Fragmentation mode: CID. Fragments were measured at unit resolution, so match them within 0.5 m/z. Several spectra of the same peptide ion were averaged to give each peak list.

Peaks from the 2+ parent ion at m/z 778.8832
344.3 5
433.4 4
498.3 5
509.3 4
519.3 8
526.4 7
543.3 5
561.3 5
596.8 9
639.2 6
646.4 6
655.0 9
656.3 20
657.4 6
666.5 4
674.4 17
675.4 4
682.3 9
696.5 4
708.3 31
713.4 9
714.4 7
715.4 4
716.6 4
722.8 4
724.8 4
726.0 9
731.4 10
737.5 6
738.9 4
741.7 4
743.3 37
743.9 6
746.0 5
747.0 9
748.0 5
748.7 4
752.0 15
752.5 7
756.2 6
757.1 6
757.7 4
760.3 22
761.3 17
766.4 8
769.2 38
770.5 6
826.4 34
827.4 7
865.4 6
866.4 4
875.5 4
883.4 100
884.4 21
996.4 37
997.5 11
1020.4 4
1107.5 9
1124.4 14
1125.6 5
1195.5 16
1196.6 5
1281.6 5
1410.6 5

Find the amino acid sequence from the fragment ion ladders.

For precursor m/z 778.8832 and charge 2+: neutral mass 1555.752 Da.

y ladder (C-terminus first), start = water + proton (19.018):
y ion 519.3: +500.3 = residues not identified by this step
y ion 682.3: +163.0 = Y
y ion 769.2: +86.9 = S
y ion 826.4: +57.2 = G
y ion 883.4: +57.0 = G
y ion 996.4: +113.0 = L/I
y ion 1124.4: +128.0 = K/Q
y ion 1195.5: +71.1 = A
Whole peptide (MH+) minus the last y ion: 361.3 = residues not identified by this step

b ions: N-terminus first, starting mass one proton (1.007):
b ion 561.3: +560.3 = residues not identified by this step
b ion 674.4: +113.1 = L/I
b ion 731.4: +57.0 = G
b ion 875.5: +144.1 = a gap, perhaps G + S
b ion 1281.6: +406.1 = residues not identified by this step
b ion 1410.6: +129.0 = E
Subtracting water and the last b ion from MH+: 128.1 = K/Q

From b 1281.6, y 519.3 and the neutral mass: 243.1 = a gap, perhaps D + K/Q, or E + N, or G + W, or R + S

The steps fix {361.3}A(K/Q)LGGSY{243.1}E(K/Q), where a mass stands for residues that they leave open. Any L could be I.

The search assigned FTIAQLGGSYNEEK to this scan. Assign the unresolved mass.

361.3: FTI, 361.200 by calculation
243.1: NE, 243.086 by calculation
The peptide's calculated mass is 1555.752 Da.

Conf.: 99%
Identified fragments: y(4) at 519.3, y(5) at 682.3, y(6) at 769.2, y(7) at 826.4, y(8) at 883.4, y(9) at 996.4, y(10) at 1124.4, y(11) at 1195.5, y(12)²⁺ at 655.0, b(5) at 561.3, b(6) at 674.4, b(7) at 731.4, b(9) at 875.5, b(12) at 1281.6, b(13) at 1410.6, y(8)-H2O at 865.4, y(10)-NH3 at 1107.5, b(3)-H2O at 344.3, b(5)-H2O at 543.3, b(6)-H2O at 656.3, b(7)-H2O at 713.4, b(10)-H2O at 1020.4, a(6) at 646.4, b(6) isotope at 675.4, y(7) isotope at 827.4, y(8) isotope at 884.4, y(9) isotope at 997.5, y(10) isotope at 1125.6, y(11) isotope at 1196.6